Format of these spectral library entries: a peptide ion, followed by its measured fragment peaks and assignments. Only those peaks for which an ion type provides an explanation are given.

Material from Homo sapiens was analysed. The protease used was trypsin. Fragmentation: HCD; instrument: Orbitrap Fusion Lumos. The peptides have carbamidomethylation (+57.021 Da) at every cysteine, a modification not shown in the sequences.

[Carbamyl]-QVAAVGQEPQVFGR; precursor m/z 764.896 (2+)
144.077[0.116] a1
158.093[0.144] y1-NH3
171.113[0.114] internal-VA
172.072[0.737] b1
175.119[0.342] y1
186.088[0.139] internal-GQ
226.120[0.170] internal-PQ
232.141[0.171] y2
242.151[0.239] internal-VAA
271.141[0.748] b2
325.153[0.155] b3-NH3
342.180[0.896] b3
379.211[0.117] y3
413.218[0.399] b4
703.395[0.663] y6
832.439[0.170] y7
960.504[0.122] y8
1000.491[0.109] y9-NH3
1017.522[1.000] y9
1116.587[0.412] y10
1187.627[0.363] y11
1258.664[0.249] y12
Reliability: fairly confident, 90%